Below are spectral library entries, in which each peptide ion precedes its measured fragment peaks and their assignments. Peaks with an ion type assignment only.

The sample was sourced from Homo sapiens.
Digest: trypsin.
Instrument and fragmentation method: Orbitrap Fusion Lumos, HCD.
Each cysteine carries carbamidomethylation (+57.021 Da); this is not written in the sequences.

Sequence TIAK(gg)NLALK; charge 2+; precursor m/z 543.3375
129.102;0.04 = y1-H2O, 130.086;0.04 = y1-NH3, 147.113;0.09 = y1, 187.144;1.00 = a2, 215.139;0.22 = b2
260.197;0.05 = y2, 286.176;0.03 = b3, 299.172;0.02 = int. NLA, 331.234;0.04 = y3, 400.753;0.02 = y6++
436.272;0.12 = y7++, 444.318;0.02 = y4, 492.814;0.04 = y8++, 534.334;0.02 = parent-H2O++, 541.312;0.03 = int. IAK(gg)N
558.361;0.11 = y5, 800.497;0.14 = y6, 871.534;0.83 = y7
Assignment confidence: near certain, 99%

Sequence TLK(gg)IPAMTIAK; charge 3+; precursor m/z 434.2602
129.102;0.64 = y1-H2O, 147.113;0.27 = y1, 187.144;1.00 = a2, 197.130;0.30 = b2-H2O, 215.139;0.33 = b2
218.150;0.39 = y2, 331.232;0.27 = y3, 366.210;0.39 = y7++, 432.281;0.29 = y4, 457.276;0.41 = b3
634.359;0.33 = y6, 731.412;0.75 = y7
Assignment confidence: near certain, 99%